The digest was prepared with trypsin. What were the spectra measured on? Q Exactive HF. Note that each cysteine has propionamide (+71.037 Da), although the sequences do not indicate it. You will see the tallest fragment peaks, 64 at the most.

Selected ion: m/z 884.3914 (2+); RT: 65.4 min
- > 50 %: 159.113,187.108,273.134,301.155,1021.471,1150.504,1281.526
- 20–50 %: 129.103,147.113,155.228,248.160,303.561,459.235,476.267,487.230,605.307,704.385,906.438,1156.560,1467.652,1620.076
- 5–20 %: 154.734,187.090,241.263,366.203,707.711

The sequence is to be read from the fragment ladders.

Precursor (2+) at m/z 884.3914: neutral mass 1766.768 Da.

y ions: C-terminus first, starting mass water plus a proton (19.018):
y1 147.113: +128.095 = K
y2 248.160: +101.047 = T
y4 476.267: +228.107 = a gap consistent with D + L/I, or E + V, or M + P
y5 605.307: +129.040 = E
y6 704.385: +99.078 = V
y8 906.438: +202.053 = a gap consistent with D + S
y9 1021.471: +115.033 = D
y10 1150.504: +129.033 = E
y11 1281.526: +131.022 = M
Gap between the last y ion and the whole peptide (MH+): 486.25 = an unresolved gap

Starting from a proton (1.007), the b series reads from the N-terminus:
b2 187.108: +186.101 = a gap consistent with S + V
b3 301.155: +114.047 = N
b4 487.230: +186.075 = W

The steps fix <gap 186.101>NWMED<gap 202.053>VE<gap 228.107>TK, where a mass stands for residues that they leave open.

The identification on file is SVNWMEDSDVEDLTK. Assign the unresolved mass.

SV accounts for the 186.101 gap (calc. 186.100).
SD accounts for the 202.053 gap (calc. 202.059).
DL accounts for the 228.107 gap (calc. 228.111).
Calculated mass 1766.767 Da; observed 1766.768 Da.

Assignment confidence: firm
Fragment annotation:
147.113,y1
248.160,y2
476.267,y4
605.307,y5
704.385,y6
906.438,y8
1021.471,y9
1150.504,y10
1281.526,y11
1467.652,y12
187.108,b2
301.155,b3
487.230,b4
129.103,y1-H2O
159.113,a2
459.235,a4